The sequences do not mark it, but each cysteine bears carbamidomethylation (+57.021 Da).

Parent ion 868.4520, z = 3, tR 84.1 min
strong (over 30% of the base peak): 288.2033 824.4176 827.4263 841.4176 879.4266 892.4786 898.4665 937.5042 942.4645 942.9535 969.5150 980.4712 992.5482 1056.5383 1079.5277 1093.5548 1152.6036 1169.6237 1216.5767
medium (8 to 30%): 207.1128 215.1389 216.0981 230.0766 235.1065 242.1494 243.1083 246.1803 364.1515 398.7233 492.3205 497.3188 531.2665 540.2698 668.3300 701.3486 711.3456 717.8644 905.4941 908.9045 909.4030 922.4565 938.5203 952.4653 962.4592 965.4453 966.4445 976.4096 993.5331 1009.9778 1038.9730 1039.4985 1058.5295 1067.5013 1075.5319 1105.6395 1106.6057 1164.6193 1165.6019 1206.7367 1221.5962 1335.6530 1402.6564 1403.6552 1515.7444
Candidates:
  NDSGKYTLTIQNVLSAASM(ox)TFVVK	secure
PTMs: oxidation on M19
Molecular formula: C114H187N29O38S
Theoretical neutral mass: 2602.3313 Da
Mass error: +1.1 ppm
Cleavages seen: 13 of 23
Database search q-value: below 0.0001
Observed mass: 2602.334 Da
Order not fixed by the main ion series: N1-D2, S3-L8, S18-T20, F21-V22, V23-K24
Matched peaks:
246.1803,y2
492.3205,y4
827.4263,y7
898.4665,y8
969.5150,y9
1056.5383,y10
1169.6237,y11
230.0766,b2
879.4266,b8
980.4712,b9
1093.5548,b10
1221.5962,b11
1335.6530,b12
668.3300,b12(2+)
717.8644,b13(2+)
952.4653,y9-17
1039.4985,y10-17
1152.6036,y11-17
1106.6057,y20-18(2+)
962.4592,b9-18
1075.5319,b10-18

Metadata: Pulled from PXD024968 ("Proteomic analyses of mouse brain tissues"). The biological source of the sample is Mus musculus. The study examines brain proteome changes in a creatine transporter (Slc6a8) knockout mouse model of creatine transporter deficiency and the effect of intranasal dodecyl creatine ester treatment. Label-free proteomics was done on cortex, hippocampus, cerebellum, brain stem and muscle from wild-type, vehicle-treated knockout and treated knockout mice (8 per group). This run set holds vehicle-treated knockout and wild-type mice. Proteolysis was carried out with trypsin. Instrument = Q Exactive HF; fragmentation = HCD.